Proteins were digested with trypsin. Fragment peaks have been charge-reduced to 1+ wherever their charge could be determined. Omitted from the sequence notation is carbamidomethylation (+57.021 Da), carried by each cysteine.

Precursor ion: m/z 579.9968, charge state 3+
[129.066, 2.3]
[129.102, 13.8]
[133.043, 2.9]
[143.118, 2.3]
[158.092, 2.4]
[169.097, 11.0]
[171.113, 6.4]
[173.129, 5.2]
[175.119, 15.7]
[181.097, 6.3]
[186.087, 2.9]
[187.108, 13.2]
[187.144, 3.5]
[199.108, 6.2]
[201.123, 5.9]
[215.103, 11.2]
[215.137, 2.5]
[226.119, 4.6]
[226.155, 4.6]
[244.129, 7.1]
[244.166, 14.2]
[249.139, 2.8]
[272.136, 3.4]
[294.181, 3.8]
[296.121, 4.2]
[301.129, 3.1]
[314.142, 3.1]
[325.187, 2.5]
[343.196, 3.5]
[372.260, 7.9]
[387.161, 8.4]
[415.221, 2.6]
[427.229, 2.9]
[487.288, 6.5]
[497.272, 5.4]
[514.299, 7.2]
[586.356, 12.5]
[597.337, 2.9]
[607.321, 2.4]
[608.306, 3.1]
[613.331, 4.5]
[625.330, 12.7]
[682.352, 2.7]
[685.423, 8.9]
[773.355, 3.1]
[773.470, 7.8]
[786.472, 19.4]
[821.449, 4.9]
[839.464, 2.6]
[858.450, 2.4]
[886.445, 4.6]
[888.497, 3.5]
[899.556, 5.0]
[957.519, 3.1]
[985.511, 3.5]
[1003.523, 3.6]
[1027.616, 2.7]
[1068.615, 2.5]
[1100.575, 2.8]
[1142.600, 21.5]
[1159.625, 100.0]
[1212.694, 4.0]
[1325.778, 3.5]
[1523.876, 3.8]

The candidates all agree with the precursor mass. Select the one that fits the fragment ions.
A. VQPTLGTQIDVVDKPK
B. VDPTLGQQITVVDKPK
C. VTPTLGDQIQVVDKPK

B, i.e. VDPTLGQQITVVDKPK.

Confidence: confident
Annotated peaks: y2 = 244.17, y3 = 372.26, y4 = 487.29, y5 = 586.36, y6 = 685.42, y7 = 786.47, y8 = 899.56, y9 = 1027.62, y11 = 1212.69, y12 = 1325.78, y14 = 1523.88, b2 = 215.10, y1-H2O = 129.10, y2-H2O = 226.16, a2 = 187.11, internal QIT-H2O = 325.19, internal QIT = 343.20, internal TVVD = 415.22, internal LGQQ = 427.23, internal PTLGQ = 497.27, internal PTLGQQ = 625.33